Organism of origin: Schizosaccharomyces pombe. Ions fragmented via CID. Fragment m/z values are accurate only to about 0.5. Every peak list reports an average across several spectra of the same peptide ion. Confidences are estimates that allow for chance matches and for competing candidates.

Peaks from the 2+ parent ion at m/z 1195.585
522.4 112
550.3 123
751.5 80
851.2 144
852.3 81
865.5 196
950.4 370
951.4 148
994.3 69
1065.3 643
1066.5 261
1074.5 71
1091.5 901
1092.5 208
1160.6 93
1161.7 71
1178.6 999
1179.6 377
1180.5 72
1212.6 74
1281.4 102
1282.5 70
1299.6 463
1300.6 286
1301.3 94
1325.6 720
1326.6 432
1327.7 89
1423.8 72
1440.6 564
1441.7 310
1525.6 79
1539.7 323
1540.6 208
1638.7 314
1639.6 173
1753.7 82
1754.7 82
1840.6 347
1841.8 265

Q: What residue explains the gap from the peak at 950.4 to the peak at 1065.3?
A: They sit 114.9 apart, and that matches aspartate (D) (residue mass 115.0).

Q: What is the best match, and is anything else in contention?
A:
- HLDAISDVVDFSPENTTNLFR [confident, 99%]

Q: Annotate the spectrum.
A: y6 751.5; y7 865.5; y8 994.3; y9 1091.5; y10 1178.6; y11 1325.6; y12 1440.6; y13 1539.7; y14 1638.7; y15 1753.7; y16 1840.6; b5 550.3; b8 851.2; b9 950.4; b10 1065.3; b11 1212.6; b12 1299.6; b14 1525.6; y9-NH3 1074.5; y10-H2O 1160.6; y12-NH3 1423.8; b12-H2O 1281.4; a5 522.4; b8 iso1 852.3; b9 iso1 951.4; b10 iso1 1066.5; y9 iso1 1092.5; y10-H2O iso1 1161.7; y10 iso1 1179.6; b12-H2O iso1 1282.5; b12 iso1 1300.6; y11 iso1 1326.6; y12 iso1 1441.7; y13 iso1 1540.6; y15 iso1 1754.7